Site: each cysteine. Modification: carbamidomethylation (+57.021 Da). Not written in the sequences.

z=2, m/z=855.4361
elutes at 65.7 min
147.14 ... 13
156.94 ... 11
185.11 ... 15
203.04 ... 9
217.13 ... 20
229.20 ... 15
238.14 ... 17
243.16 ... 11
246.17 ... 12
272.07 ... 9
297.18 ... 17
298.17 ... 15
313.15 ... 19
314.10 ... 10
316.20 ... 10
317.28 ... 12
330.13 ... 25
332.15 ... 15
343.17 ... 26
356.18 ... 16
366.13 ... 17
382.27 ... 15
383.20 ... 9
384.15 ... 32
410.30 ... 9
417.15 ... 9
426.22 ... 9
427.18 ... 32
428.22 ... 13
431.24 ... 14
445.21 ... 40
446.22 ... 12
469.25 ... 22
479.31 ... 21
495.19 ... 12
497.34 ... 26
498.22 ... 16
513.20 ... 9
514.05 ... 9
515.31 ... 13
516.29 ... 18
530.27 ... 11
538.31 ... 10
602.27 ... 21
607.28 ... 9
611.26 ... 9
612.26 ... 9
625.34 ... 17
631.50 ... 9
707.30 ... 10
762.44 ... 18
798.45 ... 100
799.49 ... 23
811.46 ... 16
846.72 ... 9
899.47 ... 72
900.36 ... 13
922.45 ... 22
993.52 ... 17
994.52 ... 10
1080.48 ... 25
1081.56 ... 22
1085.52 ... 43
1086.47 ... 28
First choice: SPAGALQWTPVSGDAPR - 0.99
Elemental formula: C75H116N22O24; Calculated monoisotopic mass: 1708.8533 Da; Mass error: +2.6 ppm
Explained peaks: y2 +PR = 272.07; y3 +A = 343.17; y5 +GD = 515.31; y6 +S = 602.27; y8 +PV = 798.45; y9 +T = 899.47; y10 +W = 1085.52; b2 +SP = 185.11; b4 +AG = 313.15; b5 +A = 384.15; b6 +L = 497.34; b7 +Q = 625.34; b8 +W = 811.46; b3-H2O = 238.14; b5-H2O = 366.13; b6-H2O = 479.31; b7-H2O = 607.28; a5 = 356.18; a6 = 469.25; prec-H2O 2+ = 846.72; y8 isotope = 799.49; y9 isotope = 900.36; y10 isotope = 1086.47

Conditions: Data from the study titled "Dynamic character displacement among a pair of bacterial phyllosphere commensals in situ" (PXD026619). Organisms in this study: Rhizobium sp. Leaf68 and Sphingomonas sp. Leaf257. Two leaf commensal bacteria, Sphingomonas Leaf257 and Rhizobium Leaf68, were recovered from Arabidopsis phyllosphere after mono- or co-colonization and their proteomes compared. Growth on agar served as a reference to in planta conditions. The aim was to test whether co-occurrence shifts proteome allocation. Enzyme: trypsin. The fragmentation method was HCD, and the measurements were made on Orbitrap Fusion. MS2 resolution: low (0.5 m/z tolerance).